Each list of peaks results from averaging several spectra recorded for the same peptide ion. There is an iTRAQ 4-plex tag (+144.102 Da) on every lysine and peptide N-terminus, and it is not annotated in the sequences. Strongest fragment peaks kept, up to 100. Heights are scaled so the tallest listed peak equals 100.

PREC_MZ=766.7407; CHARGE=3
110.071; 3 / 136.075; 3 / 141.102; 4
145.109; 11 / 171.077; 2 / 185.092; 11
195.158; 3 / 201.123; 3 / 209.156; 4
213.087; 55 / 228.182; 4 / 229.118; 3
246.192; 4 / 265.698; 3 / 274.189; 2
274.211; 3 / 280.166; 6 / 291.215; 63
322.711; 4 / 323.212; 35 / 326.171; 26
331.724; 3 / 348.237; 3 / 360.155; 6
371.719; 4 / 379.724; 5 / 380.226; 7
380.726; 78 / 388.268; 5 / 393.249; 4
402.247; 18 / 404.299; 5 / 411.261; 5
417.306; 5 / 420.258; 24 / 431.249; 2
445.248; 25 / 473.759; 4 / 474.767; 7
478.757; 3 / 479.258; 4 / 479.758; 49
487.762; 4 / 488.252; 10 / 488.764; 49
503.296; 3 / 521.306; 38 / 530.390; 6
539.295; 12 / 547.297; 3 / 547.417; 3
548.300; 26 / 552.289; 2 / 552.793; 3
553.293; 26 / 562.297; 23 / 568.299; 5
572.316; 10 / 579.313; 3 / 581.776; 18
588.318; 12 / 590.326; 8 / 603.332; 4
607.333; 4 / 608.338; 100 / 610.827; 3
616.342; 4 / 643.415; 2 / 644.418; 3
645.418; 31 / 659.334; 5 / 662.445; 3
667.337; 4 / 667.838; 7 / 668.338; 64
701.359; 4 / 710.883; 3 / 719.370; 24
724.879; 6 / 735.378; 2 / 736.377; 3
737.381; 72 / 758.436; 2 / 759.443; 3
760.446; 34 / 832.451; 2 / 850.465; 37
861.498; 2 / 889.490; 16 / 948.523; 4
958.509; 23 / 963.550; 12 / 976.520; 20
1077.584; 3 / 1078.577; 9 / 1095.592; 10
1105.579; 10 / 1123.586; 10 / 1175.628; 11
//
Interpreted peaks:
y(1) +K: 291.22
y(2) +E: 420.26
y(3) +T: 521.31
y(4) +S: 608.34
y(5) +E: 737.38
y(6) +L: 850.47
y(7) +L: 963.55
y(8) +D: 1078.58
y(9) +P: 1175.63
y(9)++: 588.32
b(1) +K: 417.31
b(1)++: 209.16
b(2) +I: 530.39
b(2)++: 265.70
b(3) +D: 645.42
b(3)++: 323.21
b(4) +D: 760.45
b(4)++: 380.73
b(5) +E: 889.49
b(5)++: 445.25
b(6) +S: 976.52
b(6)++: 488.76
b(7) +F: 1123.59
b(7)++: 562.30
b(8)++ +P: 610.83
b(9)++ +D: 668.34
b(10)++ +L: 724.88
y(1)-NH3: 274.19
y(2)-H2O: 402.25
y(3)-H2O: 503.30
y(4)-H2O: 590.33
y(5)-H2O: 719.37
y(6)-H2O: 832.45
y(9)-H2O++: 579.31
b(4)-H2O++: 371.72
b(6)-H2O: 958.51
b(6)-H2O++: 479.76
b(7)-H2O: 1105.58
b(7)-H2O++: 553.29
b(9)-H2O++: 659.33
a(5): 861.50
a(6): 948.52
a(7): 1095.59
internal-PD-CO: 185.09
internal-ID-CO: 201.12
internal-PD: 213.09
internal-ID: 229.12
internal-PDL: 326.17
internal-FPD: 360.16
internal-PDLLE: 568.30
cleaved tag: 145.11
Suggested sequence: KIDDESFPDLLESTEK
Estimated probability: 99%
Modified residues: only the fixed ones; Elemental formula: C93[13C]9H164N21[15N]3O35; Intensity explained: 83%; Protein's organism: Plasmodium falciparum

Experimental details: The material is from Plasmodium falciparum. The experiment used HCD for fragmentation.